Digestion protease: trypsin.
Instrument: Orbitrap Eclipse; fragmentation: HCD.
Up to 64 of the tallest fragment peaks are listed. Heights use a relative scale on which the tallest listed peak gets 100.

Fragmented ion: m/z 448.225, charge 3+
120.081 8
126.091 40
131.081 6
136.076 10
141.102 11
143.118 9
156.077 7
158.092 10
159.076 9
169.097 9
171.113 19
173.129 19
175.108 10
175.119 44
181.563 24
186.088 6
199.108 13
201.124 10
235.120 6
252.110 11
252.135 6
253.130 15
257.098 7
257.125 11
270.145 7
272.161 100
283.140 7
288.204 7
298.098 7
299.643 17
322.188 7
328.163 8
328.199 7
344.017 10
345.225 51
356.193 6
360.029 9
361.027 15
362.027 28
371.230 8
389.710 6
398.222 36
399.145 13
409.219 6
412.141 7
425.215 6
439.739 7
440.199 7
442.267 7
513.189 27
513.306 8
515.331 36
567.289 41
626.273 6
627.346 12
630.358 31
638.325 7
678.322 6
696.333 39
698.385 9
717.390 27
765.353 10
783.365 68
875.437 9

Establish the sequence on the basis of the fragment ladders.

The precursor has m/z 448.225 and charge 3+, which gives a neutral mass of 1341.653 Da.

Reading from the C-terminal end, the y series starts at water plus a proton (19.018):
y1 175.119: +156.101 = R
y2 288.204: +113.085 = L/I
y3 345.225: +57.021 = G
y? 515.331: +170.106 = a gap, perhaps A + V, or G + L/I
y? 630.358: +115.027 = D
y? 717.390: +87.032 = S
Intact peptide (MH+) less the final y ion: 625.27 = residues not identified by this step

We read the b series from the N-terminus, starting from a proton (1.007):
b? 399.145: +398.138 = residues not identified by this step
b? 513.189: +114.044 = N
b? 626.273: +113.084 = L/I

Combined: <398.138>NLSD<170.106>GLR. These steps give only the mass of each gap. Any L could be I.

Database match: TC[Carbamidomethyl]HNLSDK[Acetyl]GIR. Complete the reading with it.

398.138 Da is TC[Carbamidomethyl]H, whose residues add up to 398.137.
170.106 Da is K[Acetyl], whose residues add up to 170.106.
The whole peptide comes to 1341.646 Da, against 1341.653 measured.

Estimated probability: 0.99
Marked peaks:
ion	m/z
y1+	175.12
y2+	288.20
y3+	345.23
y4+	515.33
y5+	630.36
y6+	717.39
b3+	399.15
b4+	513.19
b4++	257.10
b5+	626.27
y1-NH3+	158.09
y3-NH3+	328.20
internal C[Carbamidomethyl]HN	412.14
K(ac)-NH3 immonium	126.09
K(ac) immonium	143.12